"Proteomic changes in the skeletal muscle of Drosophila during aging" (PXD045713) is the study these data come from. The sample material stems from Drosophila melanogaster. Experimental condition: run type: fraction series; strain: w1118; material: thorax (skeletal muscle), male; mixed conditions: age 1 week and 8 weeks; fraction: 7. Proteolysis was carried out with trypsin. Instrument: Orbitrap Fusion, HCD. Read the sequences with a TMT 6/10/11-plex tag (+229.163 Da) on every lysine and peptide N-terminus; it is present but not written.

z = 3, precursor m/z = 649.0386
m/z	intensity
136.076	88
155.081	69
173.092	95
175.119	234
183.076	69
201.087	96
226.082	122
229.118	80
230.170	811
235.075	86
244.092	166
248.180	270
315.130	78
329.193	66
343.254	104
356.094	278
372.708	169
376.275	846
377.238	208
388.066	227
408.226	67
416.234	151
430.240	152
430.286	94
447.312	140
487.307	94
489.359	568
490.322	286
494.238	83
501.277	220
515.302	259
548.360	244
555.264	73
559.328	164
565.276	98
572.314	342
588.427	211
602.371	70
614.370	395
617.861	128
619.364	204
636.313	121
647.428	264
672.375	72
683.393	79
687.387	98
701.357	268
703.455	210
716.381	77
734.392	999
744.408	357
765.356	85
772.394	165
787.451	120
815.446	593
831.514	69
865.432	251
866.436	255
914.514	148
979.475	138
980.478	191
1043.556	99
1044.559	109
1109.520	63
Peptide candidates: {"SLEQGAVEAQDVIK": "99%"}
Matched intensity: 35%; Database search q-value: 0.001; Order not fixed by the main ion series: S1-L2
Assigned peaks: 230.170 tag ion, 315.130 EQG internal, 376.275 y1, 430.286 b2, 489.359 y2, 559.328 b3, 588.427 y3, 687.387 b4, 703.455 y4, 744.408 b5, 787.451 a6, 815.446 b6, 831.514 y5, 914.514 b7, 1043.556 b8, 1044.559 b8 iso1
Probably mixed in: FIEDMNEAEAATAM(+15.99)R [z=3] - 175.119 y1, 490.322 b2, 494.238 y4, 565.276 y5, 619.364 b3, 636.313 y6, 734.392 b4, 765.356 y7, 865.432 b5, 979.475 b6